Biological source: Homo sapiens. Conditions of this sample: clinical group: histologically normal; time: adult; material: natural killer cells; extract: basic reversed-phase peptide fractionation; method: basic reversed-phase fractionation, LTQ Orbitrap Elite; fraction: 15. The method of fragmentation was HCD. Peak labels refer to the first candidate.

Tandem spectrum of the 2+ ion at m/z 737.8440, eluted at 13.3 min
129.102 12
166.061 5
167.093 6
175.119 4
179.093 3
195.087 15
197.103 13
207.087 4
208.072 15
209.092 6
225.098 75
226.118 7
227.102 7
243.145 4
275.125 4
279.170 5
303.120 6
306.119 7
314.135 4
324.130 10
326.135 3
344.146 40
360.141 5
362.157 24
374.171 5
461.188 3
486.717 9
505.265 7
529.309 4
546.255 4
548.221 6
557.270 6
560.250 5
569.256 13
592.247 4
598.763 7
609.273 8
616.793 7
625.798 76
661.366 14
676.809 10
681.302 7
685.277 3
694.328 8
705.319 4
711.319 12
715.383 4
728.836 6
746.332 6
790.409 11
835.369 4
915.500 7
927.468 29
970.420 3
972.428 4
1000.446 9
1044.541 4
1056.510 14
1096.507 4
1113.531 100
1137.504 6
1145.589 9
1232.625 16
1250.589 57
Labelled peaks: 279.170 -> y2; 505.265 -> y4; 661.366 -> y5; 790.409 -> y6; 927.468 -> y7; 1056.510 -> y8; 1113.531 -> y9; 557.270 -> y9++; 1250.589 -> y10; 625.798 -> y10++; 694.328 -> y11++; 225.098 -> b2; 362.157 -> b3; 548.221 -> b5; 685.277 -> b6; 970.420 -> b8; 598.763 -> b10++; 1096.507 -> y9-NH3; 616.793 -> y10-H2O++; 207.087 -> b2-H2O; 344.146 -> b3-H2O; 197.103 -> a2; 728.836 -> p-H2O++; 167.093 -> HG-CO internal; 195.087 -> HG internal; 209.092 -> PE-H2O internal; 227.102 -> PE internal; 275.125 -> HH internal; 306.119 -> HGE-H2O internal; 324.130 -> HGE internal; 374.171 -> PEF internal; 461.188 -> HHGE internal
Proposed peptide: SHHGEHERPEFI
Probability correct: 0.99
Also possible: none
Modified residues: none | Monoisotopic mass: 1473.6749 Da | Error: -1.0 ppm | Bond coverage: 9 of 11 | Taxon: Homo sapiens